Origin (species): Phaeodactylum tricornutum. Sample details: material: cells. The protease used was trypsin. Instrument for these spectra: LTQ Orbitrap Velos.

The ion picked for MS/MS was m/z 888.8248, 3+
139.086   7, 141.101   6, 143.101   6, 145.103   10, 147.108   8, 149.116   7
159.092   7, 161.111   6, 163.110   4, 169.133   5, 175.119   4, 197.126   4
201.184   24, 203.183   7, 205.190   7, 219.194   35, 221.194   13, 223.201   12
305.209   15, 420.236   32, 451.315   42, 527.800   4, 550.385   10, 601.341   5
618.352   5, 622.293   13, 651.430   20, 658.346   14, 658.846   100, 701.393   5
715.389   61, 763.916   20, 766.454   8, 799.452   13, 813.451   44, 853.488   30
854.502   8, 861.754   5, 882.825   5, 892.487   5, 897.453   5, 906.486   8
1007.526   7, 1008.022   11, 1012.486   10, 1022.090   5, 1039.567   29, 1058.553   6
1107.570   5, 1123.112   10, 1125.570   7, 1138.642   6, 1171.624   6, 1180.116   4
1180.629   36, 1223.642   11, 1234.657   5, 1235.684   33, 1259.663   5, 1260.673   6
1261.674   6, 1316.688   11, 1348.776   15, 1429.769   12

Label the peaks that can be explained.
451.315 y1 +K(+304.21); 550.385 y2 +V; 651.430 y3 +T; 766.454 y4 +D; 853.488 y5 +S; 1039.567 y6 +W; 1138.642 y7 +V; 1235.684 y8 +P; 618.352 y8^2; 1348.776 y9 +L; 1022.090 y12^2 +K(+304.21)FD; 1123.112 y14^2 +SD; 420.236 b1 +(+304.21)-N(+0.98); 622.293 b3 +SD; 527.800 b4^2 +K(+304.21); 601.341 b5^2 +F; 1316.688 b6 +D; 658.846 b6^2; 1429.769 b7 +L; 715.389 b7^2; 763.916 b8^2 +P; 813.451 b9^2 +V; 906.486 b10^2 +W; 1007.526 b12^2 +SD; 1107.570 b14^2 +TV; 882.825 parent-H2O^3; 169.133 internal PV-CO; 197.126 internal PV; 159.092 Imm-W; 305.209 cleaved tag; 1008.022 b12^2 isotope

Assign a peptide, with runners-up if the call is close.
(+304.21)-N(+0.98)SDK(+304.21)FDLPVWSDTVK(+304.21) [very high]